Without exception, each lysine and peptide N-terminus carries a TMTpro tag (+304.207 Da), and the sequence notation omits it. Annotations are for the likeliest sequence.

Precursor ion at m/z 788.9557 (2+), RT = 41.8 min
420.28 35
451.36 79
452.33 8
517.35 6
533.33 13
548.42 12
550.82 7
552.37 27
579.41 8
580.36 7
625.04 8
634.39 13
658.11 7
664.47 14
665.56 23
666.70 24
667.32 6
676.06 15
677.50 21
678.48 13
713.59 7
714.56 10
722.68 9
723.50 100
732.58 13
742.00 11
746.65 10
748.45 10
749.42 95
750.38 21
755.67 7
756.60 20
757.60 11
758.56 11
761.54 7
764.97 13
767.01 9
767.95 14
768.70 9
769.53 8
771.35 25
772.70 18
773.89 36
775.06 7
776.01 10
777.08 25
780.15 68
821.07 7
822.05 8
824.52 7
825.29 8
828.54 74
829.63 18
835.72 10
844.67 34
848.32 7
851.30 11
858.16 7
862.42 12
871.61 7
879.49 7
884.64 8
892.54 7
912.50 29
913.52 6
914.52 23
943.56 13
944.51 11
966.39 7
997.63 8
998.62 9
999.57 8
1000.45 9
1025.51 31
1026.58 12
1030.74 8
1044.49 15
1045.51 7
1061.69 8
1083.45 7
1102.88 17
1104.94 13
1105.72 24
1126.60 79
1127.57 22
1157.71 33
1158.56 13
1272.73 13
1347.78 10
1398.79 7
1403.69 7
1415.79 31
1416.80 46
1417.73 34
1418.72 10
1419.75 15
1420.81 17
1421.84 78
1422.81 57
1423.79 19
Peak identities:
451.36 → y(1)
677.50 → y(3)
1044.49 → y(6)
533.33 → b(3)
997.63 → b(7)
1126.60 → b(8)
780.15 → precursor-H2O++
452.33 → y(1) isotope
1045.51 → y(6) isotope
1127.57 → b(8) isotope
Candidate: NGGPRNPEK (highly likely, 95%)
Modified residues: only the fixed ones; Formula: C55[13C]14H115N17[15N]4O20; Theoretical neutral mass: 1575.8978 Da; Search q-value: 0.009; From protein: Dedicator of cytokinesis protein 3 (DOCK3, Q8IZD9); Species: Homo sapiens; Observed mass: 1575.897 Da

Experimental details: The analysed material came from Homo sapiens. Recorded for this sample: strain: HEK293T; material: cultured cells; extract: AHA-labelled newly synthesized proteins, streptavidin enrichment. Proteins were subjected to digestion with trypsin. Tandem mass spectra were obtained on Orbitrap Fusion Lumos by means of CID fragmentation. MS2 resolution: low (0.5 m/z tolerance).